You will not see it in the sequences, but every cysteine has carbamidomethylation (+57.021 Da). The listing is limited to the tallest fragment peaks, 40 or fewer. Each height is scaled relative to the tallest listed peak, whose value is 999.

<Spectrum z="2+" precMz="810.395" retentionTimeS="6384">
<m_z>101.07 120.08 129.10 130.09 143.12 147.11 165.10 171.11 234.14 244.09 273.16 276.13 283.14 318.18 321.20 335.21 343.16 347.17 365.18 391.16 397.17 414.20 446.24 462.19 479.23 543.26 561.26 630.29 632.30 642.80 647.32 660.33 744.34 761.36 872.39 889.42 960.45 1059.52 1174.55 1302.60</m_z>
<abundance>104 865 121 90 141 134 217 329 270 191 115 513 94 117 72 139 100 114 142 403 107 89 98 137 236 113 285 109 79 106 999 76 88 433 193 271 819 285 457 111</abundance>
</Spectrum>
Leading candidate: VAFQDVAQNPANMSK [99%]
Theoretical neutral mass: 1618.7773 Da
Backbone bonds with an ion: 12 of 14
Measured neutral mass: 1618.775 Da
Stretches of unproven order: V1-A2, P10-A11
Ion assignments:
147.11 y1
234.14 y2
365.18 y3
479.23 y4
647.32 y6
761.36 y7
889.42 y8
960.45 y9
1059.52 y10
1174.55 y11
1302.60 y12
171.11 b2
318.18 b3
446.24 b4
561.26 b5
660.33 b6
129.10 y1-H2O
130.09 y1-NH3
347.17 y3-H2O
630.29 y6-NH3
744.34 y7-NH3
872.39 y8-NH3
642.80 y12-H2O²⁺
543.26 b5-H2O
143.12 a2
244.09 internal QD
276.13 internal FQ
283.14 internal NPA
343.16 internal QDV
391.16 internal FQD
414.20 internal QDVA
101.07 immonium Q
120.08 immonium F

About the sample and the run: Organism: Homo sapiens. Sample conditions: material: colorectal tissue, microdissected cells (FFPE); clinical group: adenoma. Spectra were acquired by HCD fragmentation.